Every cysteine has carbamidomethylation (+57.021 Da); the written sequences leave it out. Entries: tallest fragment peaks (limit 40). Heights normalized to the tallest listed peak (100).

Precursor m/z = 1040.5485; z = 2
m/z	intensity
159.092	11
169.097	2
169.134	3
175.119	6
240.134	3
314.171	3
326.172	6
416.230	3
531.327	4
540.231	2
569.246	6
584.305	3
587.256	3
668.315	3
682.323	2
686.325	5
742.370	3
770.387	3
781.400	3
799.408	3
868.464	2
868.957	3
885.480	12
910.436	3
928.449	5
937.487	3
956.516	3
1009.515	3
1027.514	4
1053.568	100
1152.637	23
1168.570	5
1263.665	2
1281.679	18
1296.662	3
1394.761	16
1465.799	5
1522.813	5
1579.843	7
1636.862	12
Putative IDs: {"VSAWGGGALEVPAPQEATLAR": "99%"}
Mods: none
Elemental formula: C92H146N26O29
Matched intensity: 86%
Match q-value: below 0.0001
From protein: Alpha-2-macroglobulin (MXAN_0585, Q1DES0)
Location: 1042-1062
Observed mass: 2079.082 Da
Fragment ions:
| m/z | ion |
|---|---|
| 159.092 | immonium W |
| 169.097 | b2-H2O |
| 175.119 | y1 |
| 240.134 | b3-H2O |
| 314.171 | int ALE |
| 326.172 | int EVP |
| 531.327 | y5 |
| 668.315 | b8-H2O |
| 686.325 | b8 |
| 781.400 | b9-H2O |
| 799.408 | b9 |
| 885.480 | y8 |
| 910.436 | b10-H2O |
| 928.449 | b10 |
| 956.516 | y9 |
| 1009.515 | b11-H2O |
| 1027.514 | b11 |
| 1053.568 | y10 |
| 1152.637 | y11 |
| 1263.665 | y12-H2O |
| 1281.679 | y12 |
| 1394.761 | y13 |
| 1465.799 | y14 |
| 1522.813 | y15 |
| 1579.843 | y16 |
| 1636.862 | y17 |

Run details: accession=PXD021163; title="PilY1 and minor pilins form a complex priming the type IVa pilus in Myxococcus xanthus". Species sampled: Myxococcus xanthus DK 1622. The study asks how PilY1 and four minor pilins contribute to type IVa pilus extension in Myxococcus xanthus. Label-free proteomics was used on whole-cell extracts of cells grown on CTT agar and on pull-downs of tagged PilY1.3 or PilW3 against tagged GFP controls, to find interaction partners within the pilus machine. Cleavage enzyme: trypsin. Source instrument: Q Exactive.